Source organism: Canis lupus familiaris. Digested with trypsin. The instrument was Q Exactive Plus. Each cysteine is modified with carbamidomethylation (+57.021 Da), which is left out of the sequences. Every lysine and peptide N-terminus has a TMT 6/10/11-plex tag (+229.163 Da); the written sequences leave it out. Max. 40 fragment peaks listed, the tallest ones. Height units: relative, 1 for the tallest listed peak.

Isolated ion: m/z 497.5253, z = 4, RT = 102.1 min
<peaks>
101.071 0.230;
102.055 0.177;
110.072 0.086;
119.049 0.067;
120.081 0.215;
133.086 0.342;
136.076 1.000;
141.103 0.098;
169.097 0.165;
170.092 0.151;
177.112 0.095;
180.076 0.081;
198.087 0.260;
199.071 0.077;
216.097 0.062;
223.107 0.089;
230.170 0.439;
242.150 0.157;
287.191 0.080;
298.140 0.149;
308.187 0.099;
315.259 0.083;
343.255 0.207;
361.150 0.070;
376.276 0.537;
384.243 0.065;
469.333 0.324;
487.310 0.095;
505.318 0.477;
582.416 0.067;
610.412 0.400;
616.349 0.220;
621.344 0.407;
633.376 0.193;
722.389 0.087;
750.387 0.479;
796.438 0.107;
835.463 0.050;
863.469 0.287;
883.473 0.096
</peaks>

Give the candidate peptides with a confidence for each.
LYDELLQSYQEK (confidence 0.99)

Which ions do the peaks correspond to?
y1 = 376.276; y2 = 505.318; y3 = 633.376; y4 = 796.438; y5 = 883.473; b1 = 343.255; b3 = 621.344; b4 = 750.387; b5 = 863.469; y2-H2O = 487.310; y3-NH3 = 616.349; y3-H2O++ = 308.187; a1 = 315.259; a4 = 722.389; int(QS-H2O) = 198.087; int(QS) = 216.097; int(LQ) = 242.150; imm Q = 101.071; imm E = 102.055; imm Y = 136.076; whole tag = 230.170

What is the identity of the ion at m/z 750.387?
The ion b4 accounts for m/z 750.387: the first 4 residues (LYDE), charge 1+.

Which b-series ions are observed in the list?
b1, b3, b4 and b5.

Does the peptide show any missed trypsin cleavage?
No missed cleavages.